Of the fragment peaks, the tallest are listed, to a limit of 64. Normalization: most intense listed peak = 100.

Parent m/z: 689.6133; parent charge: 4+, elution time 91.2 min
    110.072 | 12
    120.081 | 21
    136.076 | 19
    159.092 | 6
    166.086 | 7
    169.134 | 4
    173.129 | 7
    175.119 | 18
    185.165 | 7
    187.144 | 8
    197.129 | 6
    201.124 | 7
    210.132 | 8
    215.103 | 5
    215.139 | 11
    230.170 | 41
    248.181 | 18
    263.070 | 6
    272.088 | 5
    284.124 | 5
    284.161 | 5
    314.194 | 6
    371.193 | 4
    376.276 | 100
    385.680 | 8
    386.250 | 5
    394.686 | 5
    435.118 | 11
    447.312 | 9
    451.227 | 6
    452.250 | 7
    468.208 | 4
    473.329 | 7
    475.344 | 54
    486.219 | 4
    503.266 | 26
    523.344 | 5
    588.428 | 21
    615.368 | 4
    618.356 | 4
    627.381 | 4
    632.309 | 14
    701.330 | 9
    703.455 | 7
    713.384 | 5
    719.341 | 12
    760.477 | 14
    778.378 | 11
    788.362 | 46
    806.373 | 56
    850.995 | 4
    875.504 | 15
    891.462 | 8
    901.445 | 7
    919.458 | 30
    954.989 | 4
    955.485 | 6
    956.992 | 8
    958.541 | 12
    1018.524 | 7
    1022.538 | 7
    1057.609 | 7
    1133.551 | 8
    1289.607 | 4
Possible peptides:
1) [TMT6plex]-GTDESSIVDSSLTLVM[Oxidation]DGDLVK[TMT6plex] (confidence 0.99)
Modifications: a TMT 6/10/11-plex tag on the N-terminus, oxidation on M16 and a TMT 6/10/11-plex tag on K22; Chemical formula: C111[13C]8H201N25[15N]2O44S; Monoisotopic mass: 2754.4251 Da; Share of listed intensity explained: 70%; Cleavages seen: 14 of 21; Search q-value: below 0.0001; Neutral mass: 2754.424 Da; Stretches of unproven order: G1-D3, S10-V15
Fragment matches: 173.13 internal SI-CO | 187.14 internal LT-CO | 197.13 internal LT-H2O | 201.12 internal SI | 215.10 internal VD | 215.14 internal LT | 230.17 cleaved tag | 263.07 internal M[Oxidation]D | 376.28 y1 | 435.12 internal M[Oxidation]DGD | 475.34 y2 | 503.27 b3 | 588.43 y3 | 632.31 b4 | 701.33 b5-H2O | 703.46 y4 | 719.34 b5 | 760.48 y5 | 778.38 a6 | 788.36 b6-H2O | 806.37 b6 | 875.50 y6 | 891.46 a7 | 901.45 b7-H2O | 919.46 b7 | 958.54 y7-CH4SO | 1018.52 b8 | 1022.54 y7 | 1057.61 y8-CH4SO | 1133.55 b9 | 1289.61 b11-H2O

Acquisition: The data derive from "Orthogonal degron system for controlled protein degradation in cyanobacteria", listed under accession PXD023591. Sample source (organism): Synechococcus elongatus PCC 7942 = FACHB-805. The study installs and optimizes an orthogonal degron system for inducible, controlled protein degradation in the cyanobacterium Synechococcus elongatus PCC 7942. Proteome-wide effects were assessed by TMT-labelled quantitative proteomics comparing uninduced cultures with cultures induced for 2 h and 4 h, three replicates each, all multiplexed in one run. Proteolysis: trypsin.